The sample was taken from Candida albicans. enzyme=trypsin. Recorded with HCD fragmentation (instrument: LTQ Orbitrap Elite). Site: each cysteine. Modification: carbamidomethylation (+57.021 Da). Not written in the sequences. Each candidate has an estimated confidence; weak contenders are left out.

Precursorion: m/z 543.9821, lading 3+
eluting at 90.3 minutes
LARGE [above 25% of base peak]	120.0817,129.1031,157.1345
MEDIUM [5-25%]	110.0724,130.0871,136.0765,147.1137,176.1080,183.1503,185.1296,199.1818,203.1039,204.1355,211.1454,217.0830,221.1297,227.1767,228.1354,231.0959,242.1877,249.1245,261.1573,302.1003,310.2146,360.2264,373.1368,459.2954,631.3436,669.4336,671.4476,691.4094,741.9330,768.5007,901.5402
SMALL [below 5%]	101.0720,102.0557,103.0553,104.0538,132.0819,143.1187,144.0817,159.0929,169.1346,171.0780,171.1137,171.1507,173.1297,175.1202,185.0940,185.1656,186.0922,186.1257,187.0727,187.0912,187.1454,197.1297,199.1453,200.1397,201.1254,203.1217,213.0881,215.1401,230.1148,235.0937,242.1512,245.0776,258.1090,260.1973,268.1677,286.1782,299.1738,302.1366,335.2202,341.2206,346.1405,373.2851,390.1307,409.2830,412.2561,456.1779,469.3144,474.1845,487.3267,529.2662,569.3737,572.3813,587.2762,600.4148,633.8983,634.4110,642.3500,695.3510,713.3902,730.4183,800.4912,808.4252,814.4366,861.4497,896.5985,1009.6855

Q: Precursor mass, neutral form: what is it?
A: A neutral mass of 1628.924 Da follows from (m/z − 1.00728) × 3.

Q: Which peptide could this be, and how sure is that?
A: FTDEGALKVPLVVGGK (99%)

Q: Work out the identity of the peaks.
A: [(102.0557, "immonium E"), (120.0817, "immonium F"), (129.1031, "y1-H2O"), (130.0871, "y1-NH3"), (147.1137, "y1"), (186.1257, "y2-H2O"), (204.1355, "y2"), (221.1297, "a2"), (242.1512, "int GAL"), (249.1245, "b2"), (258.1090, "int EGA"), (261.1573, "y3"), (302.1003, "int DEG"), (310.2146, "int VPL"), (335.2202, "y7(2+)"), (346.1405, "b3-H2O"), (360.2264, "y4"), (373.1368, "int DEGA"), (409.2830, "int VPLV"), (459.2954, "y5"), (569.3737, "y12(2+)"), (572.3813, "y6"), (633.8983, "y13(2+)"), (669.4336, "y7"), (691.4094, "y14(2+)"), (741.9330, "y15(2+)"), (768.5007, "y8"), (896.5985, "y9"), (1009.6855, "y10")]
Likely co-fragmented peptide: AITEAINLIK, 2+, precursor 543.34. Ions: b2 185.1296, y2 260.1973, b3 286.1782, y3 373.2851, y4 487.3267, y5 600.4148, y6 671.4476, b7 713.3902, y7 800.4912, y8 901.5402